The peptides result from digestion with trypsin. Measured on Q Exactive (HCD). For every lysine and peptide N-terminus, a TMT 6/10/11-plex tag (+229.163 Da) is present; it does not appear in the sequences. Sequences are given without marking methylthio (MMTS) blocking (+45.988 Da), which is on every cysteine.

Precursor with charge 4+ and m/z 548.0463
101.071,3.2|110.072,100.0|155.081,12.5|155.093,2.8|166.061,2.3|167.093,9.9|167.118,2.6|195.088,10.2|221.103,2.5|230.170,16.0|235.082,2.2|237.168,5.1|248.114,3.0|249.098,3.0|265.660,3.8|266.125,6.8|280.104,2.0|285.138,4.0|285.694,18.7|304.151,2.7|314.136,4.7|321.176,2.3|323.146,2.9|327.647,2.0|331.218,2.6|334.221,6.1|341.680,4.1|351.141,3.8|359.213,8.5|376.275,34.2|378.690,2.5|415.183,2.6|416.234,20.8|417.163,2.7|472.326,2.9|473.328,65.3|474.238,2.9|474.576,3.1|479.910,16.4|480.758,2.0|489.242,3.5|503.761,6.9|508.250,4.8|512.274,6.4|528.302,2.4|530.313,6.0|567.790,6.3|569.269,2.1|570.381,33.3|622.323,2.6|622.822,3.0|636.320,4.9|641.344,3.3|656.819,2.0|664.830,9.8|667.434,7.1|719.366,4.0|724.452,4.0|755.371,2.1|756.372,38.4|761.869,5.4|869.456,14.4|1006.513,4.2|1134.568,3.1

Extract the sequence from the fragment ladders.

The 4+ precursor ion, m/z 548.0463, has neutral mass 2188.156 Da.

Starting from water plus a proton (19.018), the y series reads from the C-terminus:
y1 376.275: +357.257 = K(+229.16)
y2 473.328: +97.053 = P
y3 570.381: +97.053 = P
y4 667.434: +97.053 = P
y5 724.452: +57.018 = G
Subtracting the last y ion from MH+: 1464.71 = a gap, not read here

b series, read from the N-terminus, beginning at a proton (1.007):
b1 359.213: +358.206 = E with the terminal +229.16
b2 416.234: +57.021 = G
b4 641.344: +225.110 = a gap that may be P + Q (this step gives no order)
b5 756.372: +115.028 = D
b6 869.456: +113.084 = L/I
b7 1006.513: +137.057 = H
b8 1134.568: +128.055 = Q

Joining the ladders at b 1134.568 and y 724.452: 331.15 = a gap, not read here

From these steps alone: EG<225.110>DLHQ<331.15>GPPPK. L stands for leucine or isoleucine, which have the same mass.

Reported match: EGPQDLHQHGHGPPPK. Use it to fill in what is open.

The gap of 225.110 is PQ, calculated 225.111.
The gap of 331.15 is HGH, calculated 331.139.
The whole peptide comes to 2188.154 Da, against 2188.156 measured.

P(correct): 99%
Peak identities:
imm H 110.072
y2 473.328
b5 756.372
y1 376.275
y3 570.381
b2 416.234
y3 2+ 285.694
cleaved tag 230.170
b6 869.456
internal GP 155.081
internal HG 195.088
internal HG-CO 167.093
b10 2+ 664.830
b1 359.213
y4 667.434
b7 2+ 503.761
internal HQ 266.125
b8 2+ 567.790
y4 2+ 334.221
b12 2+ 761.869
y2 2+ 237.168
b9 2+ 636.320
b12 3+ 508.250
b7 1006.513
y5 724.452
b11 3+ 489.242
b4 641.344
imm Q 101.071
b8 1134.568
internal QHG 323.146
a1 331.218
y8 2+ 528.302